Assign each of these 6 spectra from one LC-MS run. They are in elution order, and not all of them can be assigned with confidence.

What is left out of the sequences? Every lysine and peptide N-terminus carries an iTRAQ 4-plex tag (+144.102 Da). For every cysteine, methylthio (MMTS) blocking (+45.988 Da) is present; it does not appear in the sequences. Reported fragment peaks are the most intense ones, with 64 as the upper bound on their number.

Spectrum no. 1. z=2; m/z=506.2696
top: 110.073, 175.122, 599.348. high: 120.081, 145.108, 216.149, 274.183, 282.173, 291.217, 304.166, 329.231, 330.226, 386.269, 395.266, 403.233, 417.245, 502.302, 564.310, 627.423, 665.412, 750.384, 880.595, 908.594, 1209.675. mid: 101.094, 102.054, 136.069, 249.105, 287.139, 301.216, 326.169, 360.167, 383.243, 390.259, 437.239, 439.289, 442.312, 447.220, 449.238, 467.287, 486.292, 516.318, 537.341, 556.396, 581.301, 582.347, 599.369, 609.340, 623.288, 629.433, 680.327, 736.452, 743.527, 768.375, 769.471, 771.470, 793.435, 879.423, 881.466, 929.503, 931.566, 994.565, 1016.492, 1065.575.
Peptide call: no confident match

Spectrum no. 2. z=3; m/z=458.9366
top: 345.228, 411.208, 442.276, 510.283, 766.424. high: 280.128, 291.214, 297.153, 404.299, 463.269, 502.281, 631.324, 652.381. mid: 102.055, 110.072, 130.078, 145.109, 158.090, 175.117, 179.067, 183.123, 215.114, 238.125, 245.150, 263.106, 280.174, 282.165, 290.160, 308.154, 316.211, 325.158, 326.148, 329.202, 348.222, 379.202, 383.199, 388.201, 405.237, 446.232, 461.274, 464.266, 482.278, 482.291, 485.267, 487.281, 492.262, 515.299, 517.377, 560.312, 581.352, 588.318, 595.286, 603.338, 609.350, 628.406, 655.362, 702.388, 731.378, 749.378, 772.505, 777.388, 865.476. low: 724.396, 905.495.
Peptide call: unassigned

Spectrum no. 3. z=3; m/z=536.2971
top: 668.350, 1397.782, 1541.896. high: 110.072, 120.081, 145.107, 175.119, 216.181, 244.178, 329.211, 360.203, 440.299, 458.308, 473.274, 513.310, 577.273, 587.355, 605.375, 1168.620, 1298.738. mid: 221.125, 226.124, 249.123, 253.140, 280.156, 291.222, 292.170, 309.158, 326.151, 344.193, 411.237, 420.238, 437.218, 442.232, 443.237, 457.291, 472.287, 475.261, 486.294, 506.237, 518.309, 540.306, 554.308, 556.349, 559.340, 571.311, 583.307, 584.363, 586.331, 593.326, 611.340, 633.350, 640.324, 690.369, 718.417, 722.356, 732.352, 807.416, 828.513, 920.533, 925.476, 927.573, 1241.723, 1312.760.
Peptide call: no confident match

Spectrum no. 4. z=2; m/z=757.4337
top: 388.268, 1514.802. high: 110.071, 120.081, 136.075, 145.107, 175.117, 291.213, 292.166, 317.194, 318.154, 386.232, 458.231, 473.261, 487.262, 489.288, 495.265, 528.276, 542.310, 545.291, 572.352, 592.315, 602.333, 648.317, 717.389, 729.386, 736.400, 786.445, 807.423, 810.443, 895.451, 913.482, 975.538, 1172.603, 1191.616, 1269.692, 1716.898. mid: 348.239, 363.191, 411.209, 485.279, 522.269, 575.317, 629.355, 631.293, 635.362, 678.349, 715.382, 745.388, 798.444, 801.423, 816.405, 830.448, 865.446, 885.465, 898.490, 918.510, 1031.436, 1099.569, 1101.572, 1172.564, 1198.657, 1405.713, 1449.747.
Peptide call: not identified

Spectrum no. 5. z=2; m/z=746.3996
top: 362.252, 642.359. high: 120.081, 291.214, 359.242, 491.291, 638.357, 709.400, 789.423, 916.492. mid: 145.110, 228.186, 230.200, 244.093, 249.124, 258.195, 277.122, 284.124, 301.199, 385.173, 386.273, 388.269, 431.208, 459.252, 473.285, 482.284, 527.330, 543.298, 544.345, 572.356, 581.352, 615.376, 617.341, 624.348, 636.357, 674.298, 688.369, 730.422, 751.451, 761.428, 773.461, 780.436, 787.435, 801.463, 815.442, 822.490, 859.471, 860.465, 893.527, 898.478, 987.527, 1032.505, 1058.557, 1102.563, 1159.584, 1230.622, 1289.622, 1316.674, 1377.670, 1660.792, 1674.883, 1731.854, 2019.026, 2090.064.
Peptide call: unassigned

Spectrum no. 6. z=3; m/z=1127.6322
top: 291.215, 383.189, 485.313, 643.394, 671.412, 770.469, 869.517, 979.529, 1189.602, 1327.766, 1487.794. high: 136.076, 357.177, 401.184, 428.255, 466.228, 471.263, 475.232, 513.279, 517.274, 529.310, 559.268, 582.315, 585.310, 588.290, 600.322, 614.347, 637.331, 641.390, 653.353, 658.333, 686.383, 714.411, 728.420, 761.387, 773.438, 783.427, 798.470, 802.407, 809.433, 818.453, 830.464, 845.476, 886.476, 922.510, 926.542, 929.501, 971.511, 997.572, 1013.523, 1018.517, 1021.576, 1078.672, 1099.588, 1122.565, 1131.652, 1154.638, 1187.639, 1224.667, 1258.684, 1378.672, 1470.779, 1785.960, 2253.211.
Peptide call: LLGGWVVGIDAGSLIGQIGTAAAHGLTAYDLAR
Conf.: low
Fragment assignments: 136.076 immonium Y, 357.177 int(GIDA), 485.313 b4, 585.310 y11-H2O++, 637.331 y5, 671.412 b5, 770.469 b6, 809.433 y7, 922.510 y8, 926.542 b8, 979.529 y9, 1187.639 y11, 1258.684 y12, 1487.794 y15, 1785.960 y18

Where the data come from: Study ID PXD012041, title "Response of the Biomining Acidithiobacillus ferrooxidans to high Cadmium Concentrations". Sampled organism(s): Acidithiobacillus ferrooxidans ATCC 53993. Sample details: strain: ATCC 53993; material: cells; itraq mix: control (114), adapted to 100 mM CdSO4 (115), 60 min shock in 75 mM CdSO4 (116). Protein digestion was performed with trypsin. MS instrument: TripleTOF 5600.